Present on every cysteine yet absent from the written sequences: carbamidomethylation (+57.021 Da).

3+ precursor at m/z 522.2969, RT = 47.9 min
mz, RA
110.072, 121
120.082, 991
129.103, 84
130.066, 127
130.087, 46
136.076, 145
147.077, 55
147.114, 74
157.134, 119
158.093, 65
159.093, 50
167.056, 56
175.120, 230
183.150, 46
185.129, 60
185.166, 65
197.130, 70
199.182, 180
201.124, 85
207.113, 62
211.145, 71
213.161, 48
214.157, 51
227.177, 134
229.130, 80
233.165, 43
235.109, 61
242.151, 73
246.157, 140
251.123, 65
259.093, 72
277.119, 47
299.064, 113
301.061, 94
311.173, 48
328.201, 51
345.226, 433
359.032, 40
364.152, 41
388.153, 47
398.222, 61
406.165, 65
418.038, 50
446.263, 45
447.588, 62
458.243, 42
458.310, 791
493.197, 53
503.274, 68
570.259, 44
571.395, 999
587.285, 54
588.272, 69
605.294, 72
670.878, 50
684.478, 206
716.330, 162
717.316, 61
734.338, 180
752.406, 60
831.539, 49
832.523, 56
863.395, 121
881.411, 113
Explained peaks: [(175.120, "y1"), (246.157, "y2"), (345.226, "y3"), (458.310, "y4"), (571.395, "y5"), (684.478, "y6"), (242.151, "b2"), (605.294, "b5"), (734.338, "b6"), (881.411, "b7"), (158.093, "y1-NH3"), (229.130, "y2-NH3"), (328.201, "y3-NH3"), (311.173, "b3-H2O"), (458.243, "b4-H2O"), (587.285, "b5-H2O"), (588.272, "b5-NH3"), (716.330, "b6-H2O"), (717.316, "b6-NH3"), (863.395, "b7-H2O"), (214.157, "a2"), (185.166, "int LV-CO"), (199.182, "int II-CO"), (201.124, "int LS"), (207.113, "int SF-CO"), (213.161, "int LV"), (227.177, "int II"), (235.109, "int SF"), (259.093, "int EE"), (277.119, "int FE"), (364.152, "int SFE"), (388.153, "int FEE-H2O"), (406.165, "int FEE"), (493.197, "int SFEE"), (120.082, "immonium F")]
Proposed peptide: QLSFEEFIILVAR (0.99)
Mods: none | Chemical formula: C74H117N17O20 | Bond coverage: 9 of 12 | From protein: Protein S100-A9 (S100A9, A0A9L0SP56) | Neutral mass: 1563.869 Da

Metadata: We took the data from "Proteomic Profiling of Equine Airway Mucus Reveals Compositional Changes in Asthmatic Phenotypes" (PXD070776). The sample was obtained from Equus caballus. Conditions of this sample: material: airway mucus from bronchoalveolar lavage fluid; extract: Alcian Blue precipitated mucus pellet, FASP tryptic digest. enzyme=trypsin. Spectra were recorded on Q Exactive HF using HCD fragmentation.